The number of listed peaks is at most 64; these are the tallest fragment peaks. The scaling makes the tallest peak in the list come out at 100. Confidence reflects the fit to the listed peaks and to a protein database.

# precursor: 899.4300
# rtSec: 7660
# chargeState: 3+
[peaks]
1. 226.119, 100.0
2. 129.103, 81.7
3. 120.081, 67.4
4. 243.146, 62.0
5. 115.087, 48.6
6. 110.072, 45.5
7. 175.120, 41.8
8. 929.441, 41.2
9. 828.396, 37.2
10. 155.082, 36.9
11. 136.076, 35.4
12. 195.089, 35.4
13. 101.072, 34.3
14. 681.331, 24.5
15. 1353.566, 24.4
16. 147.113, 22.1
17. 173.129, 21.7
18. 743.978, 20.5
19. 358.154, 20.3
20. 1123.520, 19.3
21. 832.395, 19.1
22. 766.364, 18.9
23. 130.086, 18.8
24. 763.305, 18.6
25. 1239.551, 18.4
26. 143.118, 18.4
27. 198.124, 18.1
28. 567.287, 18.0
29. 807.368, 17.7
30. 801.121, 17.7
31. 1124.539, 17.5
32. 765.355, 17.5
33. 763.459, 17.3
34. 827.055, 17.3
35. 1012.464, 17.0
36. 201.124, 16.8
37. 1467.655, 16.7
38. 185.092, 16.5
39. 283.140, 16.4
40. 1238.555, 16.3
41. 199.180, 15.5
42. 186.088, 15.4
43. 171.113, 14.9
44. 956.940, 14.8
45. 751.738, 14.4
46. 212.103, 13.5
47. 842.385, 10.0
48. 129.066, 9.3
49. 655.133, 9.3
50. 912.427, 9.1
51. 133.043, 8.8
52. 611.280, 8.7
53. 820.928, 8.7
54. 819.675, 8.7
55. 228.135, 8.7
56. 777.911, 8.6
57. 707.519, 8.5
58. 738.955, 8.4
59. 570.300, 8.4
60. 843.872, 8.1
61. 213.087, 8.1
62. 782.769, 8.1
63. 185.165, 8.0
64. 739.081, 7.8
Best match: LSPQGTAQGELFLDDGHTFNYQTR selected as M+1 (confidence 90%)
Modifications: none
Molecular formula: C118H175N33O40
Matched intensity: 39%
Protein match: Neutral alpha-glucosidase AB (GANAB, Q14697)
Protein positions: 834-857
Protein's organism: Homo sapiens
Peak identities:
  101.072 imm. Q
  110.072 imm. H
  120.081 imm. F
  136.076 imm. Y
  173.129 a2
  175.120 y1
  201.124 b2
  283.140 PQG internal
  567.287 y4
  681.331 y5
  766.364 b8-17
  807.368 y13^2
  828.396 y6
  912.427 y7-17
  929.441 y7
  956.940 y16^2
  1012.464 y17-17^2
  1123.520 y9
  1238.555 y10
  1239.551 y22-17^2
  1353.566 y11

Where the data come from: The sample derives from Homo sapiens. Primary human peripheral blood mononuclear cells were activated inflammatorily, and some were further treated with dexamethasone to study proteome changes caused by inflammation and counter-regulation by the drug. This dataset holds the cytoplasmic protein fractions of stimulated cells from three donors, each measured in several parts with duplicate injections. Recorded for this sample: material: peripheral blood mononuclear cells; treatment: inflammatory stimulation; extract: cytoplasmic protein fraction; method: Q Exactive, shotgun LC-MS/MS. Acquired with HCD fragmentation.